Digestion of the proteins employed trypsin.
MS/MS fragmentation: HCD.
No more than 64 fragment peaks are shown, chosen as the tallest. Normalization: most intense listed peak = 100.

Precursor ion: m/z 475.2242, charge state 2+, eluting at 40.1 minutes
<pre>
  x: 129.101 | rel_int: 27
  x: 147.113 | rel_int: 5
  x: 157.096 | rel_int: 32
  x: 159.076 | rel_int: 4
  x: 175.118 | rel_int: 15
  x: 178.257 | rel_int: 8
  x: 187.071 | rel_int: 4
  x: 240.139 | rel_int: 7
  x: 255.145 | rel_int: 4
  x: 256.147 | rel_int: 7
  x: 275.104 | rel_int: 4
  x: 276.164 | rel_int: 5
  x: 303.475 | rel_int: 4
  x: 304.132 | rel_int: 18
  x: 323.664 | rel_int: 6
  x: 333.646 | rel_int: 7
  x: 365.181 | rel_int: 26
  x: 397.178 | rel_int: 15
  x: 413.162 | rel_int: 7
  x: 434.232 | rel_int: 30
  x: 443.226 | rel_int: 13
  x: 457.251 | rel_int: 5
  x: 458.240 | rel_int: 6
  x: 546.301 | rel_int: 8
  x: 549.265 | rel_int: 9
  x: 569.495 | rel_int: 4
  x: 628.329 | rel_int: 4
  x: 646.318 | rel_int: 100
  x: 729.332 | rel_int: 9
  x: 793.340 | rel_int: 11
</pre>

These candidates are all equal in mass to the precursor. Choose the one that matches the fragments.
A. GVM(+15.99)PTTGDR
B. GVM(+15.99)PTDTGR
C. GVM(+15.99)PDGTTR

Option C: GVM(+15.99)PDGTTR. b and y ions matched in the spectrum: 8 for A, 8 for B and 10 for C.

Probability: 99%
Peak labels:
175.118 y1
276.164 y2
434.232 y4
549.265 y5
646.318 y6
323.664 y6^2
793.340 y7
397.178 y7^2
157.096 b2
304.132 b3
365.181 y7-CH4SO^2
129.101 a2
443.226 p-CH4SO^2
159.076 internal GT